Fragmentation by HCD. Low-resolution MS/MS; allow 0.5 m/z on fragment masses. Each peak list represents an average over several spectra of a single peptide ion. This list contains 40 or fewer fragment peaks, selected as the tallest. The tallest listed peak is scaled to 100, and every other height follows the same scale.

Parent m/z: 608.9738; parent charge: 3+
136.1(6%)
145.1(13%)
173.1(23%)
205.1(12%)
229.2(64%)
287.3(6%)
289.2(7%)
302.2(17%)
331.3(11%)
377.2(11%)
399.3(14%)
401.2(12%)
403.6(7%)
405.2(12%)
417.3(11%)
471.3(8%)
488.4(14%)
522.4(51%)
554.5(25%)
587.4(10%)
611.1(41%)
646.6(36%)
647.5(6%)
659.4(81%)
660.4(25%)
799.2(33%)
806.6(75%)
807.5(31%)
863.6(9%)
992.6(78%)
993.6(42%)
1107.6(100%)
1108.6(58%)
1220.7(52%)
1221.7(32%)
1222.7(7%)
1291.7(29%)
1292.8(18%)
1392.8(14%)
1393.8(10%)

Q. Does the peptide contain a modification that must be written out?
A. No, none to report.

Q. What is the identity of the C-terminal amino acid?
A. Arginine, symbol R.

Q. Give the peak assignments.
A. Imm-Y = 136.1 | y3^2+ = 205.1 | b2 = 229.2 | y6^2+ = 403.6 | a4 = 405.2 | b8^2+ = 417.3 | y4 = 522.4 | y8^2+ = 554.5 | b6-H2O = 587.4 | y9^2+ = 611.1 | y10^2+ = 646.6 | y5 = 659.4 | y5 iso1 = 660.4 | y13^2+ = 799.2 | y6 = 806.6 | y6 iso1 = 807.5 | y14^2+ = 863.6 | y7 = 992.6 | y7 iso1 = 993.6 | y8 = 1107.6 | y8 iso1 = 1108.6 | y9 = 1220.7 | y9 iso1 = 1221.7 | y10 = 1291.7 | y10 iso1 = 1292.8 | y11 = 1392.8 | y11 iso1 = 1393.8

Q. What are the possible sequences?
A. VEGFTALDWFHLYAR [0.99]

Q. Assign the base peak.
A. Identity of m/z 1107.6: y8 - the last 8 residues (DWFHLYAR), charge 1+.

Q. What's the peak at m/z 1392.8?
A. m/z 1392.8 is assigned as y11, that is, the last 11 residues (TALDWFHLYAR), charge 1+.